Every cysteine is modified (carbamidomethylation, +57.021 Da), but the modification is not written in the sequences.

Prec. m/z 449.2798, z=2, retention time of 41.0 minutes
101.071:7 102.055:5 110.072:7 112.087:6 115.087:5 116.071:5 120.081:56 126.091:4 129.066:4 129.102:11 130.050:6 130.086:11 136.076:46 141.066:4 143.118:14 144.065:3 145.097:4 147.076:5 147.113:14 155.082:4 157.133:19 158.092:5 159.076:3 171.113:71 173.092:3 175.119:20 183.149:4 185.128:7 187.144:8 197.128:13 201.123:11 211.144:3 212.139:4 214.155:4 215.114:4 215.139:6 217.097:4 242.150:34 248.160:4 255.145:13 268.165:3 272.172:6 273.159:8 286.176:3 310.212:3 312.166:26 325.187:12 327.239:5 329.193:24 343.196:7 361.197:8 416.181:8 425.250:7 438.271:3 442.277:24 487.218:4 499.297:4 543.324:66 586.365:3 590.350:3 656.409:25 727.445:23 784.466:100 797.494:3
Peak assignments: y1 +R at 175.119; y2 +P at 272.172; y3 +G at 329.193; y4 +L at 442.277; y5 +T at 543.324; y6 +I at 656.409; y7 +A at 727.445; y8 +G at 784.466; b2 +IG at 171.113; b3 +A at 242.150; y1-NH3 at 158.092; y2-NH3 at 255.145; y3-NH3 at 312.166; y4-NH3 at 425.250; b5-H2O at 438.271; a2 at 143.118; a3 at 214.155; int(GA-CO) at 101.071; int(GA) at 129.066; int(GP) at 155.082; int(AI-CO) at 157.133; int(AI) at 185.128; int(IT-CO) at 187.144; int(IT-H2O) at 197.128; int(IT) at 215.139; int(LGP) at 268.165; int(AIT) at 286.176; int(GAIT) at 343.196; R-NH3 immonium at 112.087
Rank 1: IGAITLGPR
Estimated probability: 99%
Lower-ranked matches: nothing close
PTMs: none; Formula: C40H72N12O11; Monoisotopic mass: 896.5444 Da; Error: +0.8 ppm; Matched intensity: 66%; Cleavages seen: 8 of 8; Order not fixed by the main ion series: none

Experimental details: Biological source: Synechococcus elongatus PCC 7942 = FACHB-805. The sample: strain: PCC 7942; material: isolated thylakoid membranes; genotype: wild type; medium: BG11; treatment: growth light (40 µmol photons m-2 s-1); time: 14 days. Digest: trypsin. The data come from Q Exactive.